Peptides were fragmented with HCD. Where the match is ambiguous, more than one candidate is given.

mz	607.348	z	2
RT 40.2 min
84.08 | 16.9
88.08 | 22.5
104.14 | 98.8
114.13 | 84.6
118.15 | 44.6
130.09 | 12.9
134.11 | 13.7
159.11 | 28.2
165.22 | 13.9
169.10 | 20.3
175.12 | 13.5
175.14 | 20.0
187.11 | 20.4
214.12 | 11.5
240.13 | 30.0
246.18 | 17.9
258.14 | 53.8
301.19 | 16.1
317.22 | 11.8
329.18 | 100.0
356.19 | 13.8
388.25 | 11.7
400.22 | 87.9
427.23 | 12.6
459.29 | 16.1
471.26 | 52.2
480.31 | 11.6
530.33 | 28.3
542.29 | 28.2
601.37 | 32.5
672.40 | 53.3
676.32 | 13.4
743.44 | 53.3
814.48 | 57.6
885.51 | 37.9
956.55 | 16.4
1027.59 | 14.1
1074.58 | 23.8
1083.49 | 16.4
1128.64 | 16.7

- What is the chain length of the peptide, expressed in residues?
  The peptide has 14 residues.

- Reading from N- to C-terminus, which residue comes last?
  Arginine, written R.

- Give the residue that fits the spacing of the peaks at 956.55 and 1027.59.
  The difference is 71.04, which corresponds to alanine (A), residue mass 71.04.

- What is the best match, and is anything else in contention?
  SVAAAAAAAAARGR
Assignment confidence: 0.90

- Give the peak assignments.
  159.11 a2, 169.10 b2-H2O, 175.12 y1, 187.11 b2, 214.12 int(AAA), 240.13 b3-H2O, 258.14 b3, 301.19 a4, 329.18 b4, 400.22 b5, 471.26 b6, 542.29 b7, 956.55 y11, 1027.59 y12

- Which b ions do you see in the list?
  b2, b3, b4, b5, b6 and b7.

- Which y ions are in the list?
  y1, y11 and y12.